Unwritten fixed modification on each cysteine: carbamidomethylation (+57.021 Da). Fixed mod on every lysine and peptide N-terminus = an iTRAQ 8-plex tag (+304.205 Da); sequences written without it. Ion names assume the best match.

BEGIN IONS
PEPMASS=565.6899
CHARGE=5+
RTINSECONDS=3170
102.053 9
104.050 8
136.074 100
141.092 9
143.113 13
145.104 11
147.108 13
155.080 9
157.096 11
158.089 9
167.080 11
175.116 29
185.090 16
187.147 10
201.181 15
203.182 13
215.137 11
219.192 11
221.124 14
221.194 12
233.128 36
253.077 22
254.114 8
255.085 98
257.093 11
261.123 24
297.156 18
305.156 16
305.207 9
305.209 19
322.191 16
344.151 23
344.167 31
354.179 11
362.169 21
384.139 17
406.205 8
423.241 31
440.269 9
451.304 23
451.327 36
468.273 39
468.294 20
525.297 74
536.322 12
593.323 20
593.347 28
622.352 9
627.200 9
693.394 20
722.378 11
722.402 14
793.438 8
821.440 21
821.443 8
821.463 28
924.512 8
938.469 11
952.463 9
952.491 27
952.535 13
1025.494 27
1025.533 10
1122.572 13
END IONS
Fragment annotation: 175.12 y1, 322.19 y2, 423.24 y3, 536.32 y4, 593.35 y5, 722.38 y6, 938.47 y8, 1025.49 y9, 468.27 b1, 525.30 b2, 622.35 b3, 693.39 b4, 821.44 b5, 952.49 b6, 305.16 y2-NH3, 406.21 y3-NH3, 297.16 int(PAQ), 354.18 int(GPAQ), 104.05 immonium M, 136.07 immonium Y
ID: YGPAQMPYTLLYPSSEEGLTFR
P(correct): 99%
Molecular formula: C123[13C]7H194N29[15N]O38S | Calculated monoisotopic mass: 2823.4096 Da | Error: +1.2 ppm | Explained intensity: 40% | Cleavages seen: 14 of 21 | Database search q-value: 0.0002 | Precursor neutral mass: 2823.413 Da | Order not shown by the fragments: P7-P13, S15-E16

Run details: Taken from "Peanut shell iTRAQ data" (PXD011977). Species of origin: Arachis hypogaea. Conditions of this sample: run type: fraction series; material: shell; extract: high-pH reversed-phase peptide fraction; itraq channels: mixed treatment conditions. Peptides were produced with trypsin as the protease. Run on TripleTOF 5600.